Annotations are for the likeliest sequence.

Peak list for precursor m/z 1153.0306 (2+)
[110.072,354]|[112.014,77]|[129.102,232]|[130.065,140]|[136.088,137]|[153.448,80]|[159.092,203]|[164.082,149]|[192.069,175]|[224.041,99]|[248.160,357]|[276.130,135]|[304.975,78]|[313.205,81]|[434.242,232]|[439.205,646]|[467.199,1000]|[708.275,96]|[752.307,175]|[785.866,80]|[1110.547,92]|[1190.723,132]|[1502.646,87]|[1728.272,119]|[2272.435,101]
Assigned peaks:
y2 +TK	248.160
y3 +W	434.242
y9	1110.547
b5	467.199
b8 +PGM	752.307
y1-H2O	129.102
a5	439.205
H immonium	110.072
W immonium	159.092
Best match: ANSGHPGMPM[Oxidation]GAAPMAYTLWTK, low, 50%; or ANSGHPGMPMGAAPM[Oxidation]AYTLWTK, very low, 10%
Too few site-determining ions to place the modification firmly.
Neutral mass: 2304.047 Da

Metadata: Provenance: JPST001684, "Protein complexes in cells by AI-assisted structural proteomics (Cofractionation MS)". Sample origin: Bacillus subtilis subsp. subtilis str. 168. Experimental condition: strain: 168. The enzyme used for digestion was trypsin. Recorded on Q Exactive.